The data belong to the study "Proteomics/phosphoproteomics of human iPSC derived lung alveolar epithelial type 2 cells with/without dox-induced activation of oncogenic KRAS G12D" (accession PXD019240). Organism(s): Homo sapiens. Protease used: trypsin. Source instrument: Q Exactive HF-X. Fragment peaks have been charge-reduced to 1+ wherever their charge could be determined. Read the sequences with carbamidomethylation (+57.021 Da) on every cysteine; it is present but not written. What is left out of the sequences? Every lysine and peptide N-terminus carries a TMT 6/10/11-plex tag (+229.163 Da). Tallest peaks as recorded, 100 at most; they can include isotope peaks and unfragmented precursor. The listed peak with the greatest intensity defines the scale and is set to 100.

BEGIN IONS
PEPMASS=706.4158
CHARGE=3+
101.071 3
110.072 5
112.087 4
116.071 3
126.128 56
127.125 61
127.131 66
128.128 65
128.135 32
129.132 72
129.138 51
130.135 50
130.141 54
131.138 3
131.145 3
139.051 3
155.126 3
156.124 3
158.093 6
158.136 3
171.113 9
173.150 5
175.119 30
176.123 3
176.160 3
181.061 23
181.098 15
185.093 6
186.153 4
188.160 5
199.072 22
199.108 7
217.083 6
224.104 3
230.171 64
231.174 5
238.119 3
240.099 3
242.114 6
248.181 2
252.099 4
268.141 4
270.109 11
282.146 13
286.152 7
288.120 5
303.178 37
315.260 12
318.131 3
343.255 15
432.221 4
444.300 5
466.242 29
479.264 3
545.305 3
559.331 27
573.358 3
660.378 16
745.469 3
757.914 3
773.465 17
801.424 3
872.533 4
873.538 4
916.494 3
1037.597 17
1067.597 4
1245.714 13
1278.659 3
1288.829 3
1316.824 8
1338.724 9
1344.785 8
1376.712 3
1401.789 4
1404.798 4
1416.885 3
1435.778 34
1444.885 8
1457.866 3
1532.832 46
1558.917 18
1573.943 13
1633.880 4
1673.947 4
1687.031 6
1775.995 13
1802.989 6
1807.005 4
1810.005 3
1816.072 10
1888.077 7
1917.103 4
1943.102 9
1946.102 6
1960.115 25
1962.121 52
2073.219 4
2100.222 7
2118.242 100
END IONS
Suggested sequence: LTDTLVSKQQLEQR (0.99)
Mods: only the fixed ones; Monoisotopic mass: 2116.2258 Da; Intensity explained: 58%; Bonds covered: 12 of 13; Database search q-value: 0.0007; From protein: Kinectin (KTN1, Q86UP2); Location: 536-549; Species: Homo sapiens; Residues the ladder does not order: S7-K8
Assigned peaks: 101.071 (imm Q) | 112.087 (imm R-17) | 126.128 (tag reporter) | 127.125 (tag reporter) | 127.131 (tag reporter) | 128.128 (tag reporter) | 128.135 (tag reporter) | 129.132 (tag reporter) | 129.138 (tag reporter) | 130.135 (tag reporter) | 130.141 (tag reporter) | 131.138 (tag reporter) | 131.145 (tag reporter) | 158.093 (y1-17) | 175.119 (y1) | 176.123 (y1 iso1) | 230.171 (whole tag) | 231.174 (whole tag iso1) | 286.152 (y2-17) | 303.178 (y2) | 315.260 (a1) | 318.131 (internal TDT) | 343.255 (b1) | 432.221 (y3) | 444.300 (b2) | 545.305 (y4) | 559.331 (b3) | 573.358 (internal SKQ) | 660.378 (b4) | 745.469 (a5) | 773.465 (b5) | 801.424 (y6) | 872.533 (b6) | 873.538 (b6 iso1) | 1245.714 (y8) | 1288.829 (a8) | 1316.824 (b8) | 1344.785 (y9) | 1416.885 (a9) | 1444.885 (b9) | 1457.866 (y10) | 1558.917 (y11) | 1673.947 (y12)